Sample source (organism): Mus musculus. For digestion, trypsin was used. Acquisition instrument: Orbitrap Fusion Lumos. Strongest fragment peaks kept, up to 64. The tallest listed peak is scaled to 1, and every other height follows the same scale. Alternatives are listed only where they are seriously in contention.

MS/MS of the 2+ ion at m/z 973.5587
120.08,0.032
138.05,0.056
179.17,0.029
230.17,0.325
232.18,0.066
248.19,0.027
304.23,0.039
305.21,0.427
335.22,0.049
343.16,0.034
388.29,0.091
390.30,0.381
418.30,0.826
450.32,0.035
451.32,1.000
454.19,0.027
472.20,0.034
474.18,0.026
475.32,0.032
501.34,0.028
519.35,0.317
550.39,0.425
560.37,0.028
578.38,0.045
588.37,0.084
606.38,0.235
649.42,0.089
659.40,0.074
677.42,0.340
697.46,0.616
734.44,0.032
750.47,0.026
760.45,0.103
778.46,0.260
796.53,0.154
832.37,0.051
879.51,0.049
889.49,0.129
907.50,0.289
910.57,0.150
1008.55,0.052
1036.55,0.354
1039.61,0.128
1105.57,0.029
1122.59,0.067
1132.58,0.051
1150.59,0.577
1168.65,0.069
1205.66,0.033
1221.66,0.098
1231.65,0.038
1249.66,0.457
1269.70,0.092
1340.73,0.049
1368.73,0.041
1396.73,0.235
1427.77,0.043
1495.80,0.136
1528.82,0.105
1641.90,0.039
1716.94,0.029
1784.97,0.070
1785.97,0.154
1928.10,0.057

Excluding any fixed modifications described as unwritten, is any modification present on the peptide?
Yes: a TMTpro tag on the N-terminus and a TMTpro tag on K12.

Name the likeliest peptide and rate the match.
[TMTpro]-ITSATEENVFVK[TMTpro] (almost certain)

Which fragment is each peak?
y1+ (451.32); y2+ (550.39); y3+ (697.46); y4+ (796.53); y5+ (910.57); y6+ (1039.61); y7+ (1168.65); y8+ (1269.70); y9+ (1340.73); y10+ (1427.77); y11+ (1528.82); b1+ (418.30); b2+ (519.35); b3+ (606.38); b4+ (677.42); b5+ (778.46); b6+ (907.50); b7+ (1036.55); b8+ (1150.59); b9+ (1249.66); b10+ (1396.73); b11+ (1495.80); b2-H2O+ (501.34); b3-H2O+ (588.37); b4-H2O+ (659.40); b5-H2O+ (760.45); b6-H2O+ (889.49); b8-H2O+ (1132.58); b9-H2O+ (1231.65); a1+ (390.30); a3+ (578.38); a4+ (649.42); a5+ (750.47); a6+ (879.51); a7+ (1008.55); a8+ (1122.59); a9+ (1221.66); a10+ (1368.73); internal-ENV (343.16); internal-EENV (472.20); internal-TEEN (474.18); imm(F) (120.08); cleaved tag (305.21)

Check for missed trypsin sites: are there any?
Count: 0.

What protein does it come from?
Complement C5 (C5, P06684), residues 1569 to 1580 (not unique: other genes encoding it, 1).